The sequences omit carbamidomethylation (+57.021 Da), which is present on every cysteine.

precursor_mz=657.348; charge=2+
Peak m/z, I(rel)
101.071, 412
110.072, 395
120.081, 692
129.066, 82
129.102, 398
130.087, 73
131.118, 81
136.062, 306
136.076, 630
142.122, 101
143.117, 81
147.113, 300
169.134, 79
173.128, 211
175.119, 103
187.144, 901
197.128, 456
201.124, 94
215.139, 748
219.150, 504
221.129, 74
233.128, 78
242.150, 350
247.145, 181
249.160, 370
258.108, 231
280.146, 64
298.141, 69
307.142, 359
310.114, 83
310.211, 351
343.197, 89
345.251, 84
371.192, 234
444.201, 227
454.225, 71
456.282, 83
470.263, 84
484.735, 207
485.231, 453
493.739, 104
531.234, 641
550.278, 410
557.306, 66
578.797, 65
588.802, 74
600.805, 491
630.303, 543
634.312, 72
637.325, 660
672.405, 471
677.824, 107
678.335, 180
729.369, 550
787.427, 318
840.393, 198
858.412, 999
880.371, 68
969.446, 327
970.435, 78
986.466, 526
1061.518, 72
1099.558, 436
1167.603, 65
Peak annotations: 147.113 = y1 | 307.142 = y2 | 444.201 = y3 | 531.234 = y4 | 630.303 = y5 | 729.369 = y6 | 858.412 = y7 | 986.466 = y8 | 493.739 = y8(2+) | 1099.558 = y9 | 550.278 = y9(2+) | 600.805 = y10(2+) | 215.139 = b2 | 456.282 = b4 | 129.102 = y1-H2O | 130.087 = y1-NH3 | 840.393 = y7-H2O | 969.446 = y8-NH3 | 484.735 = y8-H2O(2+) | 485.231 = y8-NH3(2+) | 197.128 = b2-H2O | 310.211 = b3-H2O | 187.144 = a2 | 242.150 = int. LQ | 258.108 = int. QE | 343.197 = int. TLQ | 371.192 = int. LQE | 470.263 = int. LQEV | 101.071 = immonium Q | 110.072 = immonium H
ID: ITLQEVVSHCK
Chance of being right: 99%
Mods: only the fixed ones | Formula: C56H96N16O18S | Theoretical neutral mass: 1312.6809 Da | Intensity explained: 65% | Bonds covered: 10 of 10 | Residues whose order the peaks leave open: none

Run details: Biological source: Homo sapiens. Sample details: run type: fraction series; strain: MHCC97H; material: cells; health: hepatocellular carcinoma; method: Q Exactive, data-dependent LC-MS/MS; fraction: fraction 8. Precursor fragmentation: HCD.